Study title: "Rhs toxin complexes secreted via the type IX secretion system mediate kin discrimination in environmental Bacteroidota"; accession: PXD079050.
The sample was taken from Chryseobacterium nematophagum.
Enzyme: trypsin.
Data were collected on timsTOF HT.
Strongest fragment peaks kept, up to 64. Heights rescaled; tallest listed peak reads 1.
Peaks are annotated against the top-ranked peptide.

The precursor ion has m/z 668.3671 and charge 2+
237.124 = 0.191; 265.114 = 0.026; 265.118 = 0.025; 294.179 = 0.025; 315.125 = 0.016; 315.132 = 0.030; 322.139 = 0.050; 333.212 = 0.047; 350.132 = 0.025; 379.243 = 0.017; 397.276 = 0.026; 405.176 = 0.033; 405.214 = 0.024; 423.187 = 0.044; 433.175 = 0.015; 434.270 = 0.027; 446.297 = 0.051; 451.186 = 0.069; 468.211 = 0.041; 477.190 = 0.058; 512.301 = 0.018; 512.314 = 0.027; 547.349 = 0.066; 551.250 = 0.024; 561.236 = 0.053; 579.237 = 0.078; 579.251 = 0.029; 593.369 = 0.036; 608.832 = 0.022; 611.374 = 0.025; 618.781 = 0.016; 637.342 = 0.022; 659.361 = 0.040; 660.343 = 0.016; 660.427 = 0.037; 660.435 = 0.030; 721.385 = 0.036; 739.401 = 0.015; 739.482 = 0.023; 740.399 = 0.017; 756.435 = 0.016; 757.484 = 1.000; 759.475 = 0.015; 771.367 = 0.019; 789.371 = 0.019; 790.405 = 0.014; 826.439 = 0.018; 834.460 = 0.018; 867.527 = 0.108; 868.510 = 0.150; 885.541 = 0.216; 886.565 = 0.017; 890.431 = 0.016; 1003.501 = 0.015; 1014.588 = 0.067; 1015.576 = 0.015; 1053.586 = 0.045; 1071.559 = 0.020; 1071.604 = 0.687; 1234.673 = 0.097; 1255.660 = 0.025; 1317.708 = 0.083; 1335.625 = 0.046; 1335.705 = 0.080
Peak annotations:
- 333.212: y3
- 446.297: y4
- 547.349: y5
- 660.427: y6
- 757.484: y7
- 379.243: y7++
- 885.541: y8
- 1014.588: y9
- 1071.604: y10
- 1234.673: y11
- 265.118: b2
- 322.139: b3
- 451.186: b4
- 579.237: b5
- 789.371: b7
- 890.431: b8
- 1003.501: b9
- 739.482: y7-H2O
- 867.527: y8-H2O
- 868.510: y8-NH3
- 434.270: y8-H2O++
- 1053.586: y10-H2O
- 608.832: y11-H2O++
- 433.175: b4-H2O
- 561.236: b5-H2O
- 771.367: b7-H2O
- 237.124: a2
- 423.187: a4
- 551.250: a5
- 659.361: precursor-H2O++
- 315.132: internal-GEQ
- 350.132: internal-YGE
- 611.374: internal-PLTLSV
Candidates, best first:
  TYGEQPLTLSVK (confident)
PTMs: none
Molecular formula: C60H98N14O20
Calculated monoisotopic mass: 1334.7082 Da
Bonds covered: 9 of 11
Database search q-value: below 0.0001
From protein: Beta sliding clamp (dnaN, A0A3M7TGK3)
Position in protein: 80-91
Taxon: Chryseobacterium nematophagum
Neutral mass: 1334.720 Da